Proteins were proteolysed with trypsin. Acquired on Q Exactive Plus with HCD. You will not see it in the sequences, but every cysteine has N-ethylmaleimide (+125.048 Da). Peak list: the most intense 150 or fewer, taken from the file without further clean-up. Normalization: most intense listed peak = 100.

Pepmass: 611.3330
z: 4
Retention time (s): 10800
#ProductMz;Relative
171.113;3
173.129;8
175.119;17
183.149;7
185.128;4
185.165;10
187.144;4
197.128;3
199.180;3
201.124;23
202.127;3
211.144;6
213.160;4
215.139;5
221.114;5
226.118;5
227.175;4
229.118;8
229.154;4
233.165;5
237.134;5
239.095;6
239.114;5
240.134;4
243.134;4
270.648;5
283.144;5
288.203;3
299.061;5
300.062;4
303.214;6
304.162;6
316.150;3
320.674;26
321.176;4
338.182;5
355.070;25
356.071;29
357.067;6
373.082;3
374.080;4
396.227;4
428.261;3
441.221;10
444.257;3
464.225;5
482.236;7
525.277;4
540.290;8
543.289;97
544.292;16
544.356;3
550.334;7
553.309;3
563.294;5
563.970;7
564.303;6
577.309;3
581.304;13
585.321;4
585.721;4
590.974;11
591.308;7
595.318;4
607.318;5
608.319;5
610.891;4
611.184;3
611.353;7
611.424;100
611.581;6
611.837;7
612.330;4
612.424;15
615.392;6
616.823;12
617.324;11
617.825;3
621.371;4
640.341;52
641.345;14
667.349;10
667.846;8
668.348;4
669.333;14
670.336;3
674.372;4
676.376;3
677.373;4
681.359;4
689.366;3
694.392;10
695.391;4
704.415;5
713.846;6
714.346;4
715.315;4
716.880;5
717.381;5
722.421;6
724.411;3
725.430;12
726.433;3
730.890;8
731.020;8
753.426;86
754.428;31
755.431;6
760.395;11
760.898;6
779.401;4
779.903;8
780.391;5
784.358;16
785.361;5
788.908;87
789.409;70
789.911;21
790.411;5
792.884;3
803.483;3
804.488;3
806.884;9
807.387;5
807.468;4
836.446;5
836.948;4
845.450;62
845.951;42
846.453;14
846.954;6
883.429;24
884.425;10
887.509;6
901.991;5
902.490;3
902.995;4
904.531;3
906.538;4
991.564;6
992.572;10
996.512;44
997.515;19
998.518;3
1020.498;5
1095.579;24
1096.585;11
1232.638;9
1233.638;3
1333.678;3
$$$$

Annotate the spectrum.
y_1+ +R 175.119
y_2+ +E 304.162
y_3+ +H 441.221
y_3++ 221.114
y_4+ +V 540.290
y_4++ 270.648
y_5+ +E 669.333
y_6+ +D 784.358
y_7+ +V 883.429
y_8+ +I 996.512
y_9+ +V 1095.579
y_10+ +H 1232.638
y_10++ 616.823
y_11+ +T 1333.678
y_11++ 667.349
y_12++ +V 716.880
y_13++ +S 760.395
y_14++ +G 788.908
y_15++ +L 845.450
y_15+++ 563.970
y_16++ +L 901.991
b_4+ 428.261
b_5+ +D 543.289
b_6+ +P 640.341
b_6++ 320.674
b_7+ +L 753.426
b_13++ 674.372
y_14-H2O++ 779.903
y_14-NH3++ 780.391
y_15-H2O++ 836.446
b_5-H2O+ 525.277
a_7+ 725.430
internal-LG 171.113
internal-VT-CO 173.129
internal-PL-CO 183.149
internal-LA 185.128
internal-VI-CO 185.165
internal-LL-CO 199.180
internal-VT 201.124
internal-PL 211.144
internal-VI 213.160
internal-LL 227.175
internal-EV 229.118
internal-HV 237.134
internal-TH 239.114
internal-VTH 338.182
internal-VT isotope 202.127
b_6++ isotope 321.176
b_5+ isotope 544.292
y_15+++ isotope 564.303
y_10++ isotope 617.324
y_10++ 2nd isotope 617.825
b_6+ isotope 641.345
y_11++ isotope 667.846
y_11++ 2nd isotope 668.348
y_5+ isotope 670.336
y_12++ isotope 717.381
a_7+ isotope 726.433
b_7+ isotope 754.428
b_7+ 2nd isotope 755.431
y_13++ isotope 760.898
y_6+ isotope 785.361
y_14++ isotope 789.409
y_14++ 2nd isotope 789.911
y_14++ 3rd isotope 790.411
y_15-H2O++ isotope 836.948
y_15++ isotope 845.951
y_15++ 2nd isotope 846.453
y_15++ 3rd isotope 846.954
y_7+ isotope 884.425
y_16++ isotope 902.490
y_16++ 2nd isotope 902.995
y_8+ isotope 997.515
y_8+ 2nd isotope 998.518
y_9+ isotope 1096.585
y_10+ isotope 1233.638

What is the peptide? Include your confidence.
RLASDPLLGSVTHVIVDEVHER 99%

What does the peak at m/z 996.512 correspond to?
The annotation at m/z 996.512 is y_8+, which stands for the last 8 residues (IVDEVHER), charge 1+.